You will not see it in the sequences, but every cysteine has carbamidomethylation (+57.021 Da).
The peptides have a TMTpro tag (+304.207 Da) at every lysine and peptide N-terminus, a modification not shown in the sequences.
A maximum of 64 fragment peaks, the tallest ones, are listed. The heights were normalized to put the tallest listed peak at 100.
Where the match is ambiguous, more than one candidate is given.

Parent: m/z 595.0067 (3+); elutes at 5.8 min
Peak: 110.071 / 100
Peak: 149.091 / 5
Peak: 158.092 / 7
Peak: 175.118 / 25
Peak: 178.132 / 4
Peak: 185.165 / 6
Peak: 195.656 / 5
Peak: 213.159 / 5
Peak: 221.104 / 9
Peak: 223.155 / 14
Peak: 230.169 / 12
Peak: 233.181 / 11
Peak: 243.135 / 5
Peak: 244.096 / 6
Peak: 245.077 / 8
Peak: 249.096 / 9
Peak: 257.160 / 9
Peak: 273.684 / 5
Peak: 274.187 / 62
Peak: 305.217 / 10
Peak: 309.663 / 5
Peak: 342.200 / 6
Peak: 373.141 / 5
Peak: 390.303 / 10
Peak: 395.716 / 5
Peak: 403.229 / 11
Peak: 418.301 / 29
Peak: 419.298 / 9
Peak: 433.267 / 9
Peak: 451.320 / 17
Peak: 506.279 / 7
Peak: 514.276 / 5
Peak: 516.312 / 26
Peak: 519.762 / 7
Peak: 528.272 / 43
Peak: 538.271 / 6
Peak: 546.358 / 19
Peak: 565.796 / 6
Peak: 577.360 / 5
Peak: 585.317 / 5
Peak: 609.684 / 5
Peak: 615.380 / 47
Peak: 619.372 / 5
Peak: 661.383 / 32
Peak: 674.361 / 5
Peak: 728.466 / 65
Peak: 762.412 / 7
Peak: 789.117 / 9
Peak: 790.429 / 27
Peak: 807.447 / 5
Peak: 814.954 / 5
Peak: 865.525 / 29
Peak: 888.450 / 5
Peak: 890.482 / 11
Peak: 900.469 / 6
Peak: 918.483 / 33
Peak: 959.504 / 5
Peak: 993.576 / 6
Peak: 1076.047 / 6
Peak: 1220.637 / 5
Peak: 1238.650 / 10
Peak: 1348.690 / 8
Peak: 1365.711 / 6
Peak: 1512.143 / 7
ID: IQDEQHLVIEVR, 99%
Mods: only the fixed ones
Chemical formula: C72[13C]7H132N20[15N]2O24
Precursor error: +1.3 ppm
Explained intensity: 73%
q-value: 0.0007
From protein: Ubiquitin carboxyl-terminal hydrolase 32 (USP32, Q8NFA0)
Position in protein: 692-703
Neutral mass: 1781.998 Da
Order not shown by the fragments: none
Marked peaks: 110.071: immonium H | 158.092: y1-NH3 | 175.118: y1 | 185.165: int LV-CO | 213.159: int LV | 243.135: int IE | 245.077: int DE | 257.160: y2-NH3 | 274.187: y2 | 342.200: int VIE | 390.303: a1 | 403.229: y3 | 418.301: b1 | 433.267: y7^2+ | 516.312: y4 | 519.762: b6-NH3^2+ | 528.272: b6^2+ | 546.358: b2 | 615.380: y5 | 661.383: b3 | 674.361: y11-H2O^2+ | 728.466: y6 | 790.429: b4 | 865.525: y7 | 900.469: b5-H2O | 918.483: b5 | 993.576: y8 | 1220.637: y10-NH3 | 1348.690: y11-NH3 | 1365.711: y11

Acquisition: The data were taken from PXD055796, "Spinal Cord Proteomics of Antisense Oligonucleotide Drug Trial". Sample from Homo sapiens. Sample conditions: run type: fraction series; material: spinal cord tissue; extract: high-pH reversed-phase peptide fraction; fraction: 56. enzyme=trypsin. Which instrument and fragmentation? Orbitrap Astral and HCD.